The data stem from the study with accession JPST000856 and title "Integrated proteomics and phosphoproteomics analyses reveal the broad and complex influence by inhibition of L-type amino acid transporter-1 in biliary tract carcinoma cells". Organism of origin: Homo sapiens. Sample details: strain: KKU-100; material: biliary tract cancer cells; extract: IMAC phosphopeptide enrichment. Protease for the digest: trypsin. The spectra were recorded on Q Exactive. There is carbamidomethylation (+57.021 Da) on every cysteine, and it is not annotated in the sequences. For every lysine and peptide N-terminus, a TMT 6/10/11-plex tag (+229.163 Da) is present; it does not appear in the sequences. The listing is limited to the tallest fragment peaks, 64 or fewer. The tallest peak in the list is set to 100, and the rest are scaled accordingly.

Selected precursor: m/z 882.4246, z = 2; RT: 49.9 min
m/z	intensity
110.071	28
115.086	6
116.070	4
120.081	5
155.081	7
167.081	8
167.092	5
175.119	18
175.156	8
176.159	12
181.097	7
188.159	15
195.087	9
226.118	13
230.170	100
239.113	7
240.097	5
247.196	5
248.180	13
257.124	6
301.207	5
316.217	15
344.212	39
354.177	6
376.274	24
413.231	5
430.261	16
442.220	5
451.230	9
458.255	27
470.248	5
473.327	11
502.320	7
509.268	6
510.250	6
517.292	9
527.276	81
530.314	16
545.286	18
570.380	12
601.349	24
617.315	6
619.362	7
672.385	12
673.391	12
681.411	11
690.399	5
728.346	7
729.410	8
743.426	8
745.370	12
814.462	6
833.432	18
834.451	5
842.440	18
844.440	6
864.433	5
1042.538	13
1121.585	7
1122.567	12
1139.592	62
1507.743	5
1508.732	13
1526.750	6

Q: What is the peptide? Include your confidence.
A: NNS[Phospho]PPTVGAFGHTR (secure)

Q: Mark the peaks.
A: 230.170 cleaved tag, 527.276 b3-H3PO4, 1139.592 y11, 344.212 b1, 110.071 H immonium, 458.255 b2, 833.432 prec-H3PO4++, 175.119 y1, 430.261 a2, 316.217 a1, 1042.538 y10, 745.370 y7, 1122.567 y11-NH3, 195.087 internal GH, 1121.585 y11-H2O, 239.113 internal HT, 728.346 y7-NH3, 844.440 y8, 617.315 y5, 167.092 internal GH-CO, 470.248 y4, 120.081 F immonium

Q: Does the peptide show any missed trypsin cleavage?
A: None.

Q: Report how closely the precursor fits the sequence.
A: With a calculated m/z of 882.4250, the error comes to -0.5 ppm.

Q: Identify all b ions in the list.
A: b1 and b2.

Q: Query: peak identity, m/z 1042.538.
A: m/z 1042.538 represents y10, namely the last 10 residues (PTVGAFGHTR), charge 1+.